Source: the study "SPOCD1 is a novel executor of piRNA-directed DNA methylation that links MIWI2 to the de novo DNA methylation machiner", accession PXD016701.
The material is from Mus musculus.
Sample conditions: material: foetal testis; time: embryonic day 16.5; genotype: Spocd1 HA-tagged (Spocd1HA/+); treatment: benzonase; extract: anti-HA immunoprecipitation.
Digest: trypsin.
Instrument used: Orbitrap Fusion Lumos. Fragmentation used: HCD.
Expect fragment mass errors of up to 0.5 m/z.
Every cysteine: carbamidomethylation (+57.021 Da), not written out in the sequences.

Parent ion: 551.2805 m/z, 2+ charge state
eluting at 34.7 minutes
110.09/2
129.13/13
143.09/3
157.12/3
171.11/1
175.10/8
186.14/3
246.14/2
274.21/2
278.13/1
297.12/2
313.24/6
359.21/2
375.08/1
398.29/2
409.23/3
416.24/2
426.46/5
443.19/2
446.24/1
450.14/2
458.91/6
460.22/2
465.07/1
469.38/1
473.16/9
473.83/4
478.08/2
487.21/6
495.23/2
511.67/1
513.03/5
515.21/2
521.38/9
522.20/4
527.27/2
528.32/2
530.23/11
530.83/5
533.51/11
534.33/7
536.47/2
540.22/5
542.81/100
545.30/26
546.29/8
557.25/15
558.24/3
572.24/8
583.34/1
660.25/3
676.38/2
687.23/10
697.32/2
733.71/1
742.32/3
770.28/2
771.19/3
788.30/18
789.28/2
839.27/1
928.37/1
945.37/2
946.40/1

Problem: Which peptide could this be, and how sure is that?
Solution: RREDWPSR (99%)

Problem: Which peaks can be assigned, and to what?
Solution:
545.30: y4
557.25: b4
129.13: a1
473.16: y7^2
175.10: y1
546.29: y4 isotope
313.24: b2
540.22: b4-NH3
157.12: y1-H2O
558.24: b4 isotope
660.25: y5
528.32: y4-NH3
945.37: y7
527.27: y4-H2O
946.40: y7 isotope

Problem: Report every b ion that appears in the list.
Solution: b2 and b4.

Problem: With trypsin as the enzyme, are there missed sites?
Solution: Uncut after R1 and R2; total 2.

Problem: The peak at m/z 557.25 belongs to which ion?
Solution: The ion b4 accounts for m/z 557.25: the first 4 residues (RRED), charge 1+.

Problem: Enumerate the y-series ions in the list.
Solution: y1, y4, y5 and y7.